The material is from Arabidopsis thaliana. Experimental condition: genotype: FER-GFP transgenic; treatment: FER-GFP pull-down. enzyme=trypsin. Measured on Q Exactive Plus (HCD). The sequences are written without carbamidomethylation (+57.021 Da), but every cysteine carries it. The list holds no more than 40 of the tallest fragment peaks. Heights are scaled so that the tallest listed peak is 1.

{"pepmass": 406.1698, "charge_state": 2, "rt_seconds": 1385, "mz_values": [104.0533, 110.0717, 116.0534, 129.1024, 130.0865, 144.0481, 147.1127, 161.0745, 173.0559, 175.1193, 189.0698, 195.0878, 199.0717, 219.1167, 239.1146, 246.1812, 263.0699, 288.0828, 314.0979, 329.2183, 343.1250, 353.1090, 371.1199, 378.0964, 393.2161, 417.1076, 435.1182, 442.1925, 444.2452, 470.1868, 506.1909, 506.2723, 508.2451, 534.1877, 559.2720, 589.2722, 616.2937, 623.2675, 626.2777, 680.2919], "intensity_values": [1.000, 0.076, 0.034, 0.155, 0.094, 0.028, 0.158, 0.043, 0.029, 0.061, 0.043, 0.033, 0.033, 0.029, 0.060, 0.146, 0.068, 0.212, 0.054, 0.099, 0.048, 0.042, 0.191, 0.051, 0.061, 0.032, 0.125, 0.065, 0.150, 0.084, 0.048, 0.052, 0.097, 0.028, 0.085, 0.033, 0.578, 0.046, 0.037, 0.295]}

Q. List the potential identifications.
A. MGDDM(+15.99)VK [0.99]

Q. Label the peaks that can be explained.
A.
| m/z | ion |
|---|---|
| 104.05 | M immonium |
| 616.29 | y6-CH4SO |
| 680.29 | y6 |
| 288.08 | int GDD |
| 147.11 | y1 |
| 129.10 | y1-H2O |
| 444.25 | y4-CH4SO |
| 246.18 | y2 |
| 435.12 | int GDDM(+15.99) |
| 329.22 | y3-CH4SO |
| 508.25 | y4 |
| 130.09 | y1-NH3 |
| 559.27 | y5-CH4SO |
| 263.07 | int DM(+15.99) |
| 393.22 | y3 |
| 378.10 | int DDM(+15.99) |
| 623.27 | y5 |
| 161.07 | a2 |
| 189.07 | b2 |
| 173.06 | int GD |

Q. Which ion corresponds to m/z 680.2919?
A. What appears at m/z 680.2919 is y6, namely the last 6 residues (GDDMVK), charge 1+.

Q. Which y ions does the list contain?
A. y1, y2, y3, y4, y5 and y6.

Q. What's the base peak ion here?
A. m/z 104.0533: M immonium, the immonium ion of methionine.